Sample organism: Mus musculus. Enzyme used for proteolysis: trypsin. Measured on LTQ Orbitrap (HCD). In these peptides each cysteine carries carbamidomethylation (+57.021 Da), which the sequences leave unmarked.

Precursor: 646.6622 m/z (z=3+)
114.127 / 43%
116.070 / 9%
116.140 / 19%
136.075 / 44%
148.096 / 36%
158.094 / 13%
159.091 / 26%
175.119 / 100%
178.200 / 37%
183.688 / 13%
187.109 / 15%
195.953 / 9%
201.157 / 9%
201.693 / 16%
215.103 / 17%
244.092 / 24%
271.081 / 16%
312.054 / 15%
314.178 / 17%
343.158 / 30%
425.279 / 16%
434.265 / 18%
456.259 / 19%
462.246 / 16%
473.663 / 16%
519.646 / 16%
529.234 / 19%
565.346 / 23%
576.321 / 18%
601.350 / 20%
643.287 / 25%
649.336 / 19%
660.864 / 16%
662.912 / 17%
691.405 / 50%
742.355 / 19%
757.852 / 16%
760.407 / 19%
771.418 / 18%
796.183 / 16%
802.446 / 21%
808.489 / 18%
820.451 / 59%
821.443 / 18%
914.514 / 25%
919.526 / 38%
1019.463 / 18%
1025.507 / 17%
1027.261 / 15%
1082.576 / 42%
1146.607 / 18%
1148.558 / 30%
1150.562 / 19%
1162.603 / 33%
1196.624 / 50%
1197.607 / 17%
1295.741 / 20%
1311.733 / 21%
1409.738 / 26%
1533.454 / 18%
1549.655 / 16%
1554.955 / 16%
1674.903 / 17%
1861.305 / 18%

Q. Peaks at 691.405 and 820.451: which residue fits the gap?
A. The match is glutamate (E): gap 129.046, residue mass 129.043.

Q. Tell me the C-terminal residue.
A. R, arginine.

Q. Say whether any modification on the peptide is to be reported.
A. Yes, record dimethylation on the N-terminus and dimethylation on K14.

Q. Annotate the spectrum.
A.
m/z 175.12: y_1
m/z 691.41: y_6
m/z 820.45: y_7
m/z 919.53: y_8
m/z 1082.58: y_9
m/z 1196.62: y_10
m/z 1409.74: y_12
m/z 215.10: b_2
m/z 343.16: b_3
m/z 529.23: b_4
m/z 643.29: b_5
m/z 742.36: b_6
m/z 1019.46: b_8
m/z 158.09: y_1-17
m/z 802.45: y_7-18
m/z 187.11: a_2
m/z 244.09: int. DQ
m/z 136.08: immonium Y
m/z 159.09: immonium W

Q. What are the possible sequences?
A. [+28.0313]-ADQWNVNYVETSAK[+28.0313]TR - high

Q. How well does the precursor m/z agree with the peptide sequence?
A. A theoretical m/z of 646.6620 puts the error at +0.2 ppm.

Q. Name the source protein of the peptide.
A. Ras-related protein Ral-A (Rala, P63321), residues 146 to 161.

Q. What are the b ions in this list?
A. b2, b3, b4, b5, b6 and b8.

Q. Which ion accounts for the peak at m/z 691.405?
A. m/z 691.405 is assigned as y_6, that is, the last 6 residues (TSAKTR), charge 1+.